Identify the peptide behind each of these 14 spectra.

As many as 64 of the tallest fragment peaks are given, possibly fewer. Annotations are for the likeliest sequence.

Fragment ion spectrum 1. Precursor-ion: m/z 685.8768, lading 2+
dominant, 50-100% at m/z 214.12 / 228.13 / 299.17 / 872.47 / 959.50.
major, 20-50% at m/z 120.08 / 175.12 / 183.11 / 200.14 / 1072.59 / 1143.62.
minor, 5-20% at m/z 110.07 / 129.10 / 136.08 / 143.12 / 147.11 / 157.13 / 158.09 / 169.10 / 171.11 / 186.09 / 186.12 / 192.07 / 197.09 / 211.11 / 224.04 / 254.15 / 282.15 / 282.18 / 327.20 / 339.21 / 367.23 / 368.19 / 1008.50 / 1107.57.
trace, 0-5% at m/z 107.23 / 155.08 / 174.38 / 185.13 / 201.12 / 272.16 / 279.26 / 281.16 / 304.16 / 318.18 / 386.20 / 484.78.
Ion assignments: {"175.12": "y1", "304.16": "y2", "872.47": "y7", "959.50": "y8", "1072.59": "y9", "1143.62": "y10", "228.13": "b2", "299.17": "b3", "158.09": "y1-NH3", "211.11": "b2-NH3", "281.16": "b3-H2O", "282.15": "b3-NH3", "200.14": "a2", "157.13": "internal AL-CO", "183.11": "internal LS-H2O", "185.13": "internal AL", "186.09": "internal NA", "201.12": "internal LS", "254.15": "internal ALS-H2O", "272.16": "internal ALS", "386.20": "internal NALS"}
Ranked matches:
- LNALSPLQVMER - firm, 99%

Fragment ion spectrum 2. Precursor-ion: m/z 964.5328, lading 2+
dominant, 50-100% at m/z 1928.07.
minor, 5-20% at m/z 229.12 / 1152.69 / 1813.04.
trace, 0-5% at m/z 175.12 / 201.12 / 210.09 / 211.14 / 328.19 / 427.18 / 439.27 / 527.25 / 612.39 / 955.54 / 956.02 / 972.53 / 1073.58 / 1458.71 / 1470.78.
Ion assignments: {"175.12": "y1", "612.39": "y5", "1152.69": "y10", "1813.04": "y16", "229.12": "b2", "328.19": "b3", "1470.78": "y13-NH3", "201.12": "a2", "956.02": "p-NH3++", "1928.07": "p"}
Ranked matches:
- DLVIGYDSPLSRPLNLR - good, 90%

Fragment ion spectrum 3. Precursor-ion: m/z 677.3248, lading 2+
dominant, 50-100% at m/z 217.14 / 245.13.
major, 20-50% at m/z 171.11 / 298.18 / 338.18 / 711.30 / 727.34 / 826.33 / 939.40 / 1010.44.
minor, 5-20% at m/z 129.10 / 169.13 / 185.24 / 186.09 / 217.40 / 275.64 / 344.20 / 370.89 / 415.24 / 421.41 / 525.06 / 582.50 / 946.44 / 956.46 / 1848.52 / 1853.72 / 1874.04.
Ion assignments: {"711.30": "y7", "826.33": "y8", "939.40": "y9", "1010.44": "y10", "245.13": "b2", "344.20": "b3", "415.24": "b4", "129.10": "y1-H2O", "217.14": "a2", "171.11": "internal VA"}
Ranked matches:
- MLVAIDGSDM[+15.9949]SAK - good, 90%

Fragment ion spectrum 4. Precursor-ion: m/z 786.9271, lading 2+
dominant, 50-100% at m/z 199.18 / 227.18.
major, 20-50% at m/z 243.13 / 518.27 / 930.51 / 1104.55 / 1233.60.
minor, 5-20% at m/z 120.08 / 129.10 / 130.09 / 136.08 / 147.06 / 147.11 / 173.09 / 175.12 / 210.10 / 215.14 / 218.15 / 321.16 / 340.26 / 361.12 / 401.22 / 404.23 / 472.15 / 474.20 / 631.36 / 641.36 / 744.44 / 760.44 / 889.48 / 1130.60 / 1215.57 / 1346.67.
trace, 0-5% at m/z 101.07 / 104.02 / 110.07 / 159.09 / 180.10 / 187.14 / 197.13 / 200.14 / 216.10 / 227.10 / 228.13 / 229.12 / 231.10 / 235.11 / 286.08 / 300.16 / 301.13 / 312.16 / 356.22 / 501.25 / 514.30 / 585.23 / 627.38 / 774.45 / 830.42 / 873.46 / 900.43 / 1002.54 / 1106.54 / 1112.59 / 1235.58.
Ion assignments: {"147.11": "y1", "218.15": "y2", "404.23": "y3", "518.27": "y4", "631.36": "y5", "744.44": "y6", "930.51": "y8", "1104.55": "y9", "1233.60": "y10", "1346.67": "y11", "227.18": "b2", "340.26": "b3", "129.10": "y1-H2O", "130.09": "y1-NH3", "200.14": "y2-H2O", "501.25": "y4-NH3", "1215.57": "y10-H2O", "199.18": "a2", "215.14": "internal IE-CO", "228.13": "internal LN", "243.13": "internal IE", "300.16": "internal GEL", "301.13": "internal NW", "356.22": "internal IIE", "361.12": "internal EC[+71.0371]G", "474.20": "internal IEC[+71.0371]G", "159.09": "immonium W"}
Ranked matches:
- LIIEC[+71.0371]GELLNWAK - good, 90%

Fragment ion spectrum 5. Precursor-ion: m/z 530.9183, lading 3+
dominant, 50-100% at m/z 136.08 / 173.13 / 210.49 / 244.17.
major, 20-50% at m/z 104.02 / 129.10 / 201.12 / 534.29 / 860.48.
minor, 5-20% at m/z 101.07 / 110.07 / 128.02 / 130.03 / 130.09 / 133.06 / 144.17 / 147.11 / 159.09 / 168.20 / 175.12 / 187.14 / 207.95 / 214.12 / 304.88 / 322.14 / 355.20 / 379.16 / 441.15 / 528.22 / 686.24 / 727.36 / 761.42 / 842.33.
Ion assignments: {"147.11": "y1", "244.17": "y2", "441.15": "b3", "686.24": "b5", "842.33": "b7", "129.10": "y1-H2O", "130.09": "y1-NH3", "355.20": "y3-NH3", "101.07": "immonium Q", "110.07": "immonium H", "136.08": "immonium Y"}
Ranked matches:
- C[+71.0371]EHC[+71.0371]AVGYTLQPK - good, 90%

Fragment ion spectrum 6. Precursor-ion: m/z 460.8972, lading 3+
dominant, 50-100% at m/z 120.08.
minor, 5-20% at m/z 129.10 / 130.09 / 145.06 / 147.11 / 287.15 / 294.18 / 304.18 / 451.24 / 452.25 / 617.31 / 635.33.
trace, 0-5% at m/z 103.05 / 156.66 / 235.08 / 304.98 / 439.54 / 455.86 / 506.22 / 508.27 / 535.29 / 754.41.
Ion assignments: {"147.11": "y1", "294.18": "y2", "452.25": "y4", "304.18": "b2", "451.24": "b3", "635.33": "b5", "129.10": "y1-H2O", "130.09": "y1-NH3", "535.29": "y5-CH4SO", "287.15": "b2-NH3", "235.08": "internal M[+15.9949]S", "120.08": "immonium F"}
Ranked matches:
- FRFPSFM[+15.9949]SAFK - firm, 99%

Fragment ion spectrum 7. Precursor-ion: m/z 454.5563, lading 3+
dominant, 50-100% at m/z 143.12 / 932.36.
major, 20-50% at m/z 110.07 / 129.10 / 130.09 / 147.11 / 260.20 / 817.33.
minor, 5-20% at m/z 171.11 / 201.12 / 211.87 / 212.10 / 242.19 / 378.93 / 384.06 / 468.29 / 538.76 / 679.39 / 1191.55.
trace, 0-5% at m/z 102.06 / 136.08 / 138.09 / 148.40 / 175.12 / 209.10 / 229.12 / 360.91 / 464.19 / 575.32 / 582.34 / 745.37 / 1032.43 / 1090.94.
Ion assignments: {"147.11": "y1", "260.20": "y2", "538.76": "y9++", "1191.55": "y10", "171.11": "b2", "129.10": "y1-H2O", "130.09": "y1-NH3", "242.19": "y2-H2O", "143.12": "a2", "201.12": "internal DL-CO", "229.12": "internal DL", "102.06": "immonium E"}
Ranked matches:
- AVDAERETDDLK - good, 90%

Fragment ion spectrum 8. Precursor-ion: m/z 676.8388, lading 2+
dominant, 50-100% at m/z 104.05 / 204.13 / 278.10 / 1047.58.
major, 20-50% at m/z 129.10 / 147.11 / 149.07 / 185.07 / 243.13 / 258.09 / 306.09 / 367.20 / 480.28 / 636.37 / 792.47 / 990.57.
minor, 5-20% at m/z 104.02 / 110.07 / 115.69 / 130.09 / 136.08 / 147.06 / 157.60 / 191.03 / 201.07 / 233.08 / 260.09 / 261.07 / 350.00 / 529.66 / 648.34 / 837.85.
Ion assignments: {"147.11": "y1", "204.13": "y2", "367.20": "y3", "480.28": "y4", "636.37": "y6", "792.47": "y8", "990.57": "y10", "1047.58": "y11", "306.09": "b2", "129.10": "y1-H2O", "130.09": "y1-NH3", "278.10": "a2", "104.05": "immonium M", "136.08": "immonium Y"}
Ranked matches:
- MC[+71.0371]GPTGVGVLYGK - good, 90%

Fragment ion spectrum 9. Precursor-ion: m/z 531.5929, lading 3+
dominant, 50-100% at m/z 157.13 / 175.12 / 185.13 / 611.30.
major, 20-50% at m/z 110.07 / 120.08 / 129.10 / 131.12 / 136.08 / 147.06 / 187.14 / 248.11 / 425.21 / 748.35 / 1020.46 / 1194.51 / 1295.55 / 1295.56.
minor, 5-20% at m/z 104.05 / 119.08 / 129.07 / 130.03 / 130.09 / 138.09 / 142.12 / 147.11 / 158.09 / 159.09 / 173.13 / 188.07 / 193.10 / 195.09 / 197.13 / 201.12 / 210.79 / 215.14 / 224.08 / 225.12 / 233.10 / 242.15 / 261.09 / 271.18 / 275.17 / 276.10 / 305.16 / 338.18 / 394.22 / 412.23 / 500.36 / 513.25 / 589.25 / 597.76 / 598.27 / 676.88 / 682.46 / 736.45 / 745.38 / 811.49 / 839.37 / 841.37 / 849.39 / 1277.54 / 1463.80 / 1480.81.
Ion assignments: {"175.12": "y1", "338.18": "y2", "425.21": "y3", "611.30": "y4", "748.35": "y5", "849.39": "y6", "1020.46": "y8", "1194.51": "y9", "597.76": "y9++", "1295.56": "y10", "185.13": "b2", "158.09": "y1-NH3", "589.25": "y9-NH3++", "1277.54": "y10-H2O", "157.13": "a2", "187.14": "internal IT-CO", "197.13": "internal IT-H2O", "215.14": "internal IT", "248.11": "internal TC[+71.0371]-CO", "276.10": "internal TC[+71.0371]", "110.07": "immonium H", "136.08": "immonium Y", "159.09": "immonium W"}
Ranked matches:
- IAITC[+71.0371]GNTHWSYR - good, 90%

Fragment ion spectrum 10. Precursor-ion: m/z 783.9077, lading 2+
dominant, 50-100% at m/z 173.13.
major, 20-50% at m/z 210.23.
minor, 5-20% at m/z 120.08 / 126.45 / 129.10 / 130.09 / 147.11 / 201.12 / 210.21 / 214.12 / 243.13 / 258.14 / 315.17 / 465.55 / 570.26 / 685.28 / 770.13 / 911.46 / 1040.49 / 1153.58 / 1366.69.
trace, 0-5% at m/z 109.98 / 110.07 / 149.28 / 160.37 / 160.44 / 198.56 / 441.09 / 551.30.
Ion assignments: {"147.11": "y1", "570.26": "y4", "685.28": "y5", "911.46": "y7", "1040.49": "y8", "1153.58": "y9", "1366.69": "y12", "201.12": "b2", "258.14": "b3", "315.17": "b4", "129.10": "y1-H2O", "130.09": "y1-NH3", "173.13": "a2", "214.12": "internal GGV", "243.13": "internal LE"}
Ranked matches:
- SIGGVLEILDYMEK - firm, 99%

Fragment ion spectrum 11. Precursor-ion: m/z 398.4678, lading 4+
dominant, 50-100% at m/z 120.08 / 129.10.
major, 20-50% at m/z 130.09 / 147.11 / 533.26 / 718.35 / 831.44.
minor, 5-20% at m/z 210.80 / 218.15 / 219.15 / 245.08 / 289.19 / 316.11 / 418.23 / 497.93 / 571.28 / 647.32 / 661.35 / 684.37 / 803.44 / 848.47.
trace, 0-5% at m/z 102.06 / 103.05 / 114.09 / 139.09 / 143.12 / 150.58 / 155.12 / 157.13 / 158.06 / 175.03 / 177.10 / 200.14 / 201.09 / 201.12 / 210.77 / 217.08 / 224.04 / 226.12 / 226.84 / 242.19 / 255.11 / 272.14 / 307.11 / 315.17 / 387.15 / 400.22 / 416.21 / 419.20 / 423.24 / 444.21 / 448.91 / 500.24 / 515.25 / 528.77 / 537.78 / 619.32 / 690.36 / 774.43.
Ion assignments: {"147.11": "y1", "218.15": "y2", "289.19": "y3", "418.23": "y4", "533.26": "y5", "661.35": "y6", "774.43": "y7", "423.24": "y8++", "448.91": "y12+++", "497.93": "y13+++", "129.10": "y1-H2O", "130.09": "y1-NH3", "200.14": "y2-H2O", "201.12": "y2-NH3", "400.22": "y4-H2O", "515.25": "y5-H2O", "219.15": "a2", "201.09": "internal EA", "217.08": "internal DE-CO", "242.19": "internal LK", "245.08": "internal DE", "272.14": "internal DR", "316.11": "internal DEA", "387.15": "internal DEAA", "419.20": "internal FDR", "444.21": "internal KDEA", "500.24": "internal DRVE", "102.06": "immonium E", "120.08": "immonium F"}
Ranked matches:
- VFDRVEALKDEAAK - firm, 99%

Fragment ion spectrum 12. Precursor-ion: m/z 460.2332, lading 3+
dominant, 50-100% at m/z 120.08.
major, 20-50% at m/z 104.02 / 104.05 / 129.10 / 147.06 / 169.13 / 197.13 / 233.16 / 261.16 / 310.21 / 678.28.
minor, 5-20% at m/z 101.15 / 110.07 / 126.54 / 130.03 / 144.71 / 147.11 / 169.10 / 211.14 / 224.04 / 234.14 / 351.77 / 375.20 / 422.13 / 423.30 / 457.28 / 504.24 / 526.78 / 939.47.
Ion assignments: {"147.11": "y1", "261.16": "y2", "375.20": "y3", "504.24": "y4", "678.28": "y5", "211.14": "b2", "310.21": "b3", "423.30": "b4", "129.10": "y1-H2O", "169.13": "internal PV-CO", "197.13": "internal PV", "457.28": "internal PVIF", "104.05": "immonium M", "120.08": "immonium F"}
Ranked matches:
- LPVIFMC[+71.0371]ENNK - good, 90%

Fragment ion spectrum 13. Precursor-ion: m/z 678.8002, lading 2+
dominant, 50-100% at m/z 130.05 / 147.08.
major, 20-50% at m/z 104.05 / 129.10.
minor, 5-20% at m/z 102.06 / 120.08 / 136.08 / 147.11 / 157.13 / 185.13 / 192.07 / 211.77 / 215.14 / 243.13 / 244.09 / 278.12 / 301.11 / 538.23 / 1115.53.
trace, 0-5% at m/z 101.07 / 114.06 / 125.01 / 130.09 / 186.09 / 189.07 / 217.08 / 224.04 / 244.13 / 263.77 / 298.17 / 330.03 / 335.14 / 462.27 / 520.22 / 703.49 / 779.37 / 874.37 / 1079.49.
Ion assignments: {"147.08": "y1", "278.12": "y2", "335.14": "y3", "538.23": "b4", "779.37": "b7", "1079.49": "b10", "130.05": "y1-NH3", "520.22": "b4-H2O", "157.13": "internal LA-CO", "185.13": "internal LA", "186.09": "internal AN", "189.07": "internal GM", "244.09": "internal NE", "301.11": "internal NEG", "462.27": "internal KYGL", "101.07": "immonium Q", "102.06": "immonium E", "104.05": "immonium M", "136.08": "immonium Y"}
Ranked matches:
- MDKYGLANEGMQ - good, 90%

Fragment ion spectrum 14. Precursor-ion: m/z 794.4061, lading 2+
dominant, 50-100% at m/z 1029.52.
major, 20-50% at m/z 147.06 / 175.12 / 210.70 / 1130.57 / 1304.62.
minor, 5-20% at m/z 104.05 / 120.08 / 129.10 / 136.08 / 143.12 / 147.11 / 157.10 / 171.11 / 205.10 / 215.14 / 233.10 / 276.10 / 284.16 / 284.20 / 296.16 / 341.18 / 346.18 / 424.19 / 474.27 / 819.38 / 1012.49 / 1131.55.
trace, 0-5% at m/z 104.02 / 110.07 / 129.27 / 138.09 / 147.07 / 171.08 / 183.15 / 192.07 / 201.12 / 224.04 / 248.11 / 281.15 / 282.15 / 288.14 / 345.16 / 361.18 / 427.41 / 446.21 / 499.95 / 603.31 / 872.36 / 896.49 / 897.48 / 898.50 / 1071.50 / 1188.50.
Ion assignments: {"175.12": "y1", "361.18": "y3", "474.27": "y4", "603.31": "y5", "819.38": "y7", "1029.52": "y9", "1130.57": "y10", "1304.62": "y11", "171.11": "b2", "284.20": "b3", "1012.49": "y9-NH3", "143.12": "a2", "201.12": "internal LS", "248.11": "internal C[+71.0371]T-CO", "276.10": "internal C[+71.0371]T", "288.14": "internal IC[+71.0371]"}
Ranked matches:
- GLIC[+71.0371]TPLSEEIADR - good, 90%

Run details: The sample was taken from Bacillus subtilis subsp. subtilis str. 168. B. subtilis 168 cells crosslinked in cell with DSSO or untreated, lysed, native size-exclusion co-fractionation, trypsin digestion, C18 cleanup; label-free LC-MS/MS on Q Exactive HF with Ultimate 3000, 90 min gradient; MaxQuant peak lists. Proteolytic enzyme: trypsin.